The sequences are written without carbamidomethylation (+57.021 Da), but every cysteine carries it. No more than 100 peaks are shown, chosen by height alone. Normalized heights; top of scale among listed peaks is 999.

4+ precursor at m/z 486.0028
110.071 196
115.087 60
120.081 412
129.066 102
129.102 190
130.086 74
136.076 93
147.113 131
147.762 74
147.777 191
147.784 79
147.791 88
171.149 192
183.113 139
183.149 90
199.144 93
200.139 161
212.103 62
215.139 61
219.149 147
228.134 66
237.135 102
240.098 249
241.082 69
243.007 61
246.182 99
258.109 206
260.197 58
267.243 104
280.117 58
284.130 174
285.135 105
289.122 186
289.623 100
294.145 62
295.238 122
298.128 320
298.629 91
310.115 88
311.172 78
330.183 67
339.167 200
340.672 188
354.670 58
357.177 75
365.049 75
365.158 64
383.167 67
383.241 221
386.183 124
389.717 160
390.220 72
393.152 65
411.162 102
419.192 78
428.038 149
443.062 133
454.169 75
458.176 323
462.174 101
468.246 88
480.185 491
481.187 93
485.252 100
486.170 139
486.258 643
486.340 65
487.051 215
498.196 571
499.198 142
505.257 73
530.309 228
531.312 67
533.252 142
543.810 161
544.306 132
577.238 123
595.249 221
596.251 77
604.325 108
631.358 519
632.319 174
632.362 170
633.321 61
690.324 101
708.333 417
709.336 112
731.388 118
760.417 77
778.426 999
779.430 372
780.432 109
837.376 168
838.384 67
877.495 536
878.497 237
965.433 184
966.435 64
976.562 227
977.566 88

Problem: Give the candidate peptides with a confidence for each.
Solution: {"N[Deamidated]GHTSPLEQVVFTFHVK": "very strong"}

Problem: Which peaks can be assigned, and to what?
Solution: immonium H = 110.071 | immonium F = 120.081 | y1-H2O = 129.102 | y1-NH3 = 130.086 | y1 = 147.113 | internal VV-CO = 171.149 | internal VV = 199.144 | internal QV-CO = 200.139 | internal QV = 228.134 | internal HV = 237.135 | internal EQ-H2O = 240.098 | y2 = 246.182 | internal EQ = 258.109 | internal FH = 285.135 | b6-H2O²⁺ = 289.122 | b6-H2O²⁺+i = 289.623 | b6²⁺ = 298.128 | b6²⁺+i = 298.629 | b3 = 310.115 | internal EQV-H2O = 339.167 | b7²⁺ = 354.670 | internal EQV = 357.177 | a4 = 383.167 | y3 = 383.241 | internal TFH = 386.183 | y6²⁺ = 389.717 | y6²⁺+i = 390.220 | b4-H2O = 393.152 | b4 = 411.162 | b8²⁺ = 419.192 | internal PLEQ = 468.246 | b5-H2O = 480.185 | b5-H2O+i = 481.187 | internal TFHV = 485.252 | b5 = 498.196 | b5+i = 499.198 | y4 = 530.309 | y4+i = 531.312 | internal FTFH = 533.252 | y9-H2O²⁺ = 543.810 | y9-H2O²⁺+i = 544.306 | b6-H2O = 577.238 | b6 = 595.249 | b6+i = 596.251 | y5 = 631.358 | y5+i = 632.362 | b7-H2O = 690.324 | b7 = 708.333 | b7+i = 709.336 | y6-H2O = 760.417 | y6 = 778.426 | y6+i = 779.430 | y6+2i = 780.432 | b8 = 837.376 | b8+i = 838.384 | y7 = 877.495 | y7+i = 878.497 | b9 = 965.433 | b9+i = 966.435 | y8 = 976.562 | y8+i = 977.566

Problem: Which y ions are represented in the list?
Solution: y1, y2, y3, y4, y5, y6, y7 and y8.

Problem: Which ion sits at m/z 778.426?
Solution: The ion y6 accounts for m/z 778.426: the last 6 residues (FTFHVK), charge 1+.

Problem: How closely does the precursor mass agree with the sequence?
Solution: By calculation the m/z is 486.0021, which means an error of +1.5 ppm.

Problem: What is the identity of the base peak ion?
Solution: The identity of the m/z 778.426 peak is y6: the last 6 residues (FTFHVK), charge 1+.